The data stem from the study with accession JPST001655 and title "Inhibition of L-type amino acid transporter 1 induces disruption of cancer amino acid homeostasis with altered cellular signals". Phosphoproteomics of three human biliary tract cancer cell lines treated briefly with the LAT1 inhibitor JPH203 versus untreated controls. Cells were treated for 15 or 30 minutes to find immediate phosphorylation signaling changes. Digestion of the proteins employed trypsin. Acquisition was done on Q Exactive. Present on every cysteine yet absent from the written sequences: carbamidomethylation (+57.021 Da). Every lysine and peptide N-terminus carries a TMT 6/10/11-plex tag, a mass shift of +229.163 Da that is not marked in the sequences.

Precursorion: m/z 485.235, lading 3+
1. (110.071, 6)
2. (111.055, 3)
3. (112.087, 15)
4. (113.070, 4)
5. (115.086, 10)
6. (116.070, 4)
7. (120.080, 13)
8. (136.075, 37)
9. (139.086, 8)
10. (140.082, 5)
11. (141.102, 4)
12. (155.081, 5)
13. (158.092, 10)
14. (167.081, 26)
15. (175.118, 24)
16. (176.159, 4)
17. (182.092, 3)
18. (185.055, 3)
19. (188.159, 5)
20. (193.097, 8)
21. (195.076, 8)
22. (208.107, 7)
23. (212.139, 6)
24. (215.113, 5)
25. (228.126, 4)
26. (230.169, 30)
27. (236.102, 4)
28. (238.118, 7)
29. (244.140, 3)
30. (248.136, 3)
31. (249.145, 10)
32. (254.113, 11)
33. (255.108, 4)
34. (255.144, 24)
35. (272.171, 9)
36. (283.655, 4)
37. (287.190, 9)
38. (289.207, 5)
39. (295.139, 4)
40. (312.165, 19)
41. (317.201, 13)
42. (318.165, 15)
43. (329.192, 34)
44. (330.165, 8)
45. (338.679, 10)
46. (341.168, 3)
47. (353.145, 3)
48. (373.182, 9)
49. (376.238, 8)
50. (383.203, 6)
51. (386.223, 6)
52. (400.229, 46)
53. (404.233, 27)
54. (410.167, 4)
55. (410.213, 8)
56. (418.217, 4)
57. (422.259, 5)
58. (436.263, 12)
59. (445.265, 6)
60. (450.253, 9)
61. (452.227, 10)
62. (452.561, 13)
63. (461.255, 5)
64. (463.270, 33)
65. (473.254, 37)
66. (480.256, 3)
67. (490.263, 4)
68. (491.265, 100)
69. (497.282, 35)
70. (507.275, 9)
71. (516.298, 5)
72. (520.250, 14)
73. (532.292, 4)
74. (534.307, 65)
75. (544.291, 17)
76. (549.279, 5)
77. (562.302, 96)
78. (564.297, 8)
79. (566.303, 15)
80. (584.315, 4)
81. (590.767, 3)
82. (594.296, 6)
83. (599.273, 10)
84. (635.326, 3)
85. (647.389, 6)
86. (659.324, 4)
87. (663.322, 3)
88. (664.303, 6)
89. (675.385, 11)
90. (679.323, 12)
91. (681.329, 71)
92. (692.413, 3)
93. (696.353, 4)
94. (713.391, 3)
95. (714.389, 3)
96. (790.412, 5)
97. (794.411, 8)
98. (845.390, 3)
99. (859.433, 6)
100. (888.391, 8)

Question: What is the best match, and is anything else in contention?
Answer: SSSALDS(+79.97)PAGPR
Conf.: 0.99

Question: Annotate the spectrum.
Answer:
* 112.087 = imm. R-NH3
* 155.081 = int GP
* 158.092 = y1-NH3+
* 175.118 = y1+
* 230.169 = tag ion
* 249.145 = y5++
* 255.144 = y2-NH3+
* 272.171 = y2+
* 283.655 = y6-H3PO4++
* 289.207 = a1+
* 312.165 = y3-NH3+
* 317.201 = b1+
* 329.192 = y3+
* 341.168 = y7-H3PO4++
* 376.238 = a2+
* 383.203 = y4-NH3+
* 386.223 = b2-H2O+
* 400.229 = y4+
* 404.233 = b2+
* 463.270 = a3+
* 473.254 = b3-H2O+
* 480.256 = y5-NH3+
* 491.265 = b3+
* 497.282 = y5+
* 534.307 = a4+
* 544.291 = b4-H2O+
* 562.302 = b4+
* 566.303 = y6-H3PO4+
* 647.389 = a5+
* 675.385 = b5+
* 681.329 = y7-H3PO4+
* 790.412 = b6+
* 794.411 = y8-H3PO4+
* 859.433 = b7-H3PO4+

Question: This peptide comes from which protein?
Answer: Centrosomal protein of 131 kDa (CEP131, Q9UPN4), residues 144 to 155.

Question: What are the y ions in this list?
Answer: y1, y2, y3, y4 and y5.